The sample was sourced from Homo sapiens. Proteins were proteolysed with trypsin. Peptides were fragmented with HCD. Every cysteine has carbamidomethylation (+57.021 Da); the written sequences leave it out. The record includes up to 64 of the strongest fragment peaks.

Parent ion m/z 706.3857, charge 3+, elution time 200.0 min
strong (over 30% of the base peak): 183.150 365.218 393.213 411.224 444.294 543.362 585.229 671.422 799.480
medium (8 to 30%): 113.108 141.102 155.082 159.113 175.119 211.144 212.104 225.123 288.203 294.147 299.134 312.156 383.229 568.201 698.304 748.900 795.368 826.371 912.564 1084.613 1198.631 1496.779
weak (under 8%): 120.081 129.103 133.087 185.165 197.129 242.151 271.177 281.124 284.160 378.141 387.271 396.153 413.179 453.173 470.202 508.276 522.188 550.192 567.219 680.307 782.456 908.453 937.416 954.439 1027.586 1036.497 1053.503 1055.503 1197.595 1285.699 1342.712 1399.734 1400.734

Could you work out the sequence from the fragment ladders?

The neutral mass is 2116.135 Da for the 3+ precursor at m/z 706.3857.

Beginning at water plus a proton (19.018), read the y ions from the C-terminus:
y1 175.119: +156.101 = R
y2 288.203: +113.084 = L/I
y3 387.271: +99.068 = V
y4 444.294: +57.023 = G
y5 543.362: +99.068 = V
y6 671.422: +128.060 = Q
y7 799.480: +128.058 = Q
y8 912.564: +113.084 = L/I
y9 1027.586: +115.022 = D
y10 1084.613: +57.027 = G
y12 1285.699: +201.086 = a gap that could be N + S
y13 1342.712: +57.013 = G
y14 1399.734: +57.022 = G
y15 1496.779: +97.045 = P
The last y ion falls 620.36 short of MH+, which corresponds to a gap, left open

Here is the b series, read from the N-terminus and starting from a proton (1.007):
b 225.123: +224.116 = a gap, left open
b 312.156: +87.033 = S
b 411.224: +99.068 = V
b 508.276: +97.052 = P

Across the two ladders, b 508.276 to the complement of y 1496.779: 113.09 = L/I

Together the steps give [gap 224.116]SVPLPGG[gap 201.086]GDLQQVGVLR, with each open stretch written as its mass. Leu and Ile weigh the same, so both are written L.

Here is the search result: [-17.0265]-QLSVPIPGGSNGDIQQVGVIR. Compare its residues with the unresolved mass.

224.116 Da is [-17.0265]-QL, whose residues add up to 224.116.
201.086 Da is SN, whose residues add up to 201.075.
The whole peptide comes to 2116.128 Da, against 2116.135 measured.

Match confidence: 0.99
Assigned peaks: internal-PG 155.082; y1 175.119; internal-PI-28 183.150; a2 197.129; internal-PI 211.144; internal-PGG 212.104; b2 225.123; internal-IQ 242.151; y2-17 271.177; a3 284.160; y2 288.203; b3-18 294.147; internal-PGGS 299.134; b3 312.156; internal-PIPG 365.218; a4 383.229; y3 387.271; b4-18 393.213; b4 411.224; internal-PGGSN 413.179; y4 444.294; internal-PGGSNG 470.202; b5 508.276; y5 543.362; y6 671.422; y15(2+) 748.900; y7-17 782.456; y7 799.480; y8 912.564; y9 1027.586; y10 1084.613; y12 1285.699; y13 1342.712; y14 1399.734; y14+i 1400.734; y15 1496.779